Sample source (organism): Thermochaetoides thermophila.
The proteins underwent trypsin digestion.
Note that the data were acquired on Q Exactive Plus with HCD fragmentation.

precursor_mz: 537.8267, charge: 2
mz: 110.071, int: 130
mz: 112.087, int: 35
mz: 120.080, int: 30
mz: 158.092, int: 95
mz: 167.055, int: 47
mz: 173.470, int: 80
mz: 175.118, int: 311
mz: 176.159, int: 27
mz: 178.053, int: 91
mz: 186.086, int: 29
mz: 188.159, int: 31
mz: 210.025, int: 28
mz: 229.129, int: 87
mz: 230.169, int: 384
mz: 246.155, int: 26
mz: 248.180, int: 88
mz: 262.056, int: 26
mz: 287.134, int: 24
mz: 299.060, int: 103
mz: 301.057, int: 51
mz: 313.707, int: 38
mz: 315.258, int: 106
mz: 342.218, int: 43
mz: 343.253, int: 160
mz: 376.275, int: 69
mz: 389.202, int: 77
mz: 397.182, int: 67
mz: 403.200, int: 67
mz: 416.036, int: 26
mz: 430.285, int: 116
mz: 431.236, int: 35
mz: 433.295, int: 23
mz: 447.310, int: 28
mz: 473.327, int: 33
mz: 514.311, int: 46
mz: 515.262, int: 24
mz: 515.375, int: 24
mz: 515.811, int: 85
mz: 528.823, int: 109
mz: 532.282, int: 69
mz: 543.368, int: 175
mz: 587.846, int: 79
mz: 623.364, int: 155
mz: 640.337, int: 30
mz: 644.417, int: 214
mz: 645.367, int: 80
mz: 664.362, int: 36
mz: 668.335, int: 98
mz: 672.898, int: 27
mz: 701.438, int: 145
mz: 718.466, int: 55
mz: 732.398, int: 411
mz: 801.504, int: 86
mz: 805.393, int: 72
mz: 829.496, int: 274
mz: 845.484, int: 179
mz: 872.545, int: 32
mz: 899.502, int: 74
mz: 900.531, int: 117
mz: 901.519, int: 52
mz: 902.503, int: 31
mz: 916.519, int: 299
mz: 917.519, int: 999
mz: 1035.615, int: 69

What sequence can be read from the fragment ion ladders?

Taking the precursor at m/z 537.8267 with its charge of 2+, we get a neutral mass of 1073.639 Da.

The y series goes from the C-terminus, and its starting value is water plus a proton (19.018):
y1 175.118: +156.100 = R
y2 246.155: +71.037 = A
y4 431.236: +185.081 = a gap (could be A + N, or G + Q, in either order)
y5 532.282: +101.046 = T
y6 645.367: +113.085 = L/I
y7 732.398: +87.031 = S
Between the last y ion and the whole peptide (MH+): 342.25 = L/I with the terminal +229.16

Starting from a proton (1.007), the b series reads from the N-terminus:
b1 343.253: +342.246 = L/I with the terminal +229.16
b2 430.285: +87.032 = S
b3 543.368: +113.083 = L/I
b4 644.417: +101.049 = T
b5 701.438: +57.021 = G
b6 829.496: +128.058 = Q
b7 900.531: +71.035 = A
From the last b ion to the whole peptide (MH+, less water): 156.10 = R

The matched peptide reads (tmt)-LSLTGQAR and has a calculated mass of 1073.640 Da. The ladders do not distinguish L from I.

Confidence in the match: confident, 99%
What each peak is: 112.087 (Imm-R-NH3); 158.092 (y1-NH3); 175.118 (y1); 229.129 (y2-NH3); 230.169 (whole tag); 246.155 (y2); 287.134 (int TGQ); 315.258 (a1); 343.253 (b1); 430.285 (b2); 431.236 (y4); 515.375 (a3); 528.823 (precursor-H2O^2+); 532.282 (y5); 543.368 (b3); 644.417 (b4); 645.367 (y6); 701.438 (b5); 732.398 (y7); 801.504 (a6); 829.496 (b6); 900.531 (b7)